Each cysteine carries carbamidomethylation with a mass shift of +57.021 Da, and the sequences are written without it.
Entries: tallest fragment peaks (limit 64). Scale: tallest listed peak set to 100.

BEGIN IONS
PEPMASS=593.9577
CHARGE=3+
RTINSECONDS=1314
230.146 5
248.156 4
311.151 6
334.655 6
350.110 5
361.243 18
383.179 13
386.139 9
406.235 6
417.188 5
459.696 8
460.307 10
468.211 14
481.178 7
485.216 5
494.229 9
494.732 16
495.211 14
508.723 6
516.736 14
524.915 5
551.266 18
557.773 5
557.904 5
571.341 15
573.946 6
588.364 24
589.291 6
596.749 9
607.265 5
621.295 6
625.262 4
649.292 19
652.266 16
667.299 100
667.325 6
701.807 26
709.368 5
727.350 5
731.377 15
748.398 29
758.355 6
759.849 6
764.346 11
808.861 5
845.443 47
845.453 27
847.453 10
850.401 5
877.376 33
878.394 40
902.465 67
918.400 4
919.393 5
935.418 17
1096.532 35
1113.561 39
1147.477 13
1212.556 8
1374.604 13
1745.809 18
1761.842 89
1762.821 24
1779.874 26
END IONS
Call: ATHELDPNGPCQVITK - firm
Modified residues: only the fixed ones
Elemental formula: C75H122N22O26S
Calculated mass: 1778.8621 Da
Mass error: -6.1 ppm
Intensity explained: 58%
Cleavages seen: 9 of 15
Measured neutral mass: 1778.851 Da
Order not fixed by the main ion series: A1-D6, T15-K16
Matched peaks:
b6: 667.30
y8: 902.47
b8: 878.39
y10: 1113.56
y10-NH3: 1096.53
y6: 748.40
y7: 845.45
b13-NH3²⁺: 701.81
y5: 588.36
b6-H2O: 649.29
y3: 361.24
b9: 935.42
b12-NH3²⁺: 652.27
y6-NH3: 731.38
y5-NH3: 571.34
b9²⁺: 468.21
b10²⁺: 516.74
int. HELD: 495.21
b7: 764.35
y4: 460.31
b11²⁺: 596.75
b9-NH3²⁺: 459.70
b14-NH3²⁺: 758.36
int. PCQV: 485.22
y13-NH3²⁺: 727.35
y2-H2O: 230.15
a8: 850.40
b15-NH3²⁺: 808.86
b9-NH3: 918.40
y2: 248.16

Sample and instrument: Protein digestion was performed with trypsin.